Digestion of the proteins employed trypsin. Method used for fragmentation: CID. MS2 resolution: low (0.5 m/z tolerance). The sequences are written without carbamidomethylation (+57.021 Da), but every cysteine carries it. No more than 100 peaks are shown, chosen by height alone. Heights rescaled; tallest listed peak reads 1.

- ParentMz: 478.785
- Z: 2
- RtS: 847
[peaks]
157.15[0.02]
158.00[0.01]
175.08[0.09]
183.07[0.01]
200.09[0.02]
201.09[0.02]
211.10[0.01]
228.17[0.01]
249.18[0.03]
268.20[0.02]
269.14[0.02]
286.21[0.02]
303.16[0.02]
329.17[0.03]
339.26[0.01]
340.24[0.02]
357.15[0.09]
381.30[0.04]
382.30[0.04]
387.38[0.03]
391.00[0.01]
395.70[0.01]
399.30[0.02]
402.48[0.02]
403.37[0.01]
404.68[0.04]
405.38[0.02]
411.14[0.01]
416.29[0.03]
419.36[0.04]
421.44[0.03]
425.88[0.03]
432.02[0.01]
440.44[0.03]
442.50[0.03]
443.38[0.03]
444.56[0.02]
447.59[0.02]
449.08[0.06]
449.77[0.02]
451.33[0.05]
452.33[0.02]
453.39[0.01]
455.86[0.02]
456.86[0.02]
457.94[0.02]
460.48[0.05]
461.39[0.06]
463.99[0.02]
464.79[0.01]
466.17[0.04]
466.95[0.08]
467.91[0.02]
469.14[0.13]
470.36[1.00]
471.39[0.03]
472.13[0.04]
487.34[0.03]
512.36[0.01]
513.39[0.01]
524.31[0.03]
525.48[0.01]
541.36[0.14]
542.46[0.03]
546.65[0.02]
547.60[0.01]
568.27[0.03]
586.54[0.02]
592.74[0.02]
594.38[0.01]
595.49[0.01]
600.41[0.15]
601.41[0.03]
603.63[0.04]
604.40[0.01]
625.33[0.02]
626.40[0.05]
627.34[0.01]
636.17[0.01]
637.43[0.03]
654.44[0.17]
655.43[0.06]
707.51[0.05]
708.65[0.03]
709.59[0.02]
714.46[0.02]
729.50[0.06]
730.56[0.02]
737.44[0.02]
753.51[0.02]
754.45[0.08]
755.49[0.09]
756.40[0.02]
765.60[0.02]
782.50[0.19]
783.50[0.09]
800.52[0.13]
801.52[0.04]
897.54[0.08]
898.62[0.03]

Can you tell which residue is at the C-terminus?
R, arginine.

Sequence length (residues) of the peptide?
Residues: 8.

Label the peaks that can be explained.
175.08: y1
416.29: y3
487.34: y4
600.41: y5
729.50: y6
800.52: y7
357.15: b3
541.36: b5
654.44: b6
782.50: b7
286.21: y2-NH3
399.30: y3-NH3
524.31: b5-NH3
637.43: b6-NH3
329.17: a3
626.40: a6
542.46: b5 13C
601.41: y5 13C
655.43: b6 13C
730.56: y6 13C
801.52: y7 13C

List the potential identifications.
RAELALQR [almost certain]